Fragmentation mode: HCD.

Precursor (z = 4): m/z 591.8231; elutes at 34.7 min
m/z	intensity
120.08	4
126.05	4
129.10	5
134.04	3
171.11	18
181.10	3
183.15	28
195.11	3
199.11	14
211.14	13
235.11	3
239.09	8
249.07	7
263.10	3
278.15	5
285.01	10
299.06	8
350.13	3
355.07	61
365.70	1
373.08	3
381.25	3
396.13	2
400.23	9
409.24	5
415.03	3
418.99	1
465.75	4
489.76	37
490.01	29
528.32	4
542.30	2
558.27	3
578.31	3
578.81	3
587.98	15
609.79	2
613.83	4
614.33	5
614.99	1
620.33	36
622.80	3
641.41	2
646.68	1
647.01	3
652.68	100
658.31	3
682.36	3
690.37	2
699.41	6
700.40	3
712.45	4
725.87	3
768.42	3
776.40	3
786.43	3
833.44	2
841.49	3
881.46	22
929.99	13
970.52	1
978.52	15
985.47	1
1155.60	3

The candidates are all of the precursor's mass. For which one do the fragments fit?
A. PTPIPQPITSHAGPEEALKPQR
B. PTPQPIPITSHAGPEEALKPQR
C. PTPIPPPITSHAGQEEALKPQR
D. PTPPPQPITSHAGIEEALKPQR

Choice C (PTPIPPPITSHAGQEEALKPQR).

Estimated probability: 99%
Matched peaks: 400.23 is y3 | 528.32 is y4 | 641.41 is y5 | 712.45 is y6 | 841.49 is y7 | 970.52 is y8 | 1155.60 is y10 | 578.31 is y10²⁺ | 613.83 is y11²⁺ | 682.36 is y12²⁺ | 725.87 is y13²⁺ | 776.40 is y14²⁺ | 881.46 is y16²⁺ | 587.98 is y16³⁺ | 929.99 is y17²⁺ | 620.33 is y17³⁺ | 978.52 is y18²⁺ | 652.68 is y18³⁺ | 690.37 is y19³⁺ | 542.30 is y20⁴⁺ | 199.11 is b2 | 409.24 is b4 | 700.40 is b7 | 181.10 is b2-H2O | 278.15 is b3-H2O | 171.11 is a2 | 381.25 is a4 | 183.15 is PI-CO internal | 195.11 is PP internal | 211.14 is PI internal | 578.81 is y10²⁺+i | 614.33 is y11²⁺+i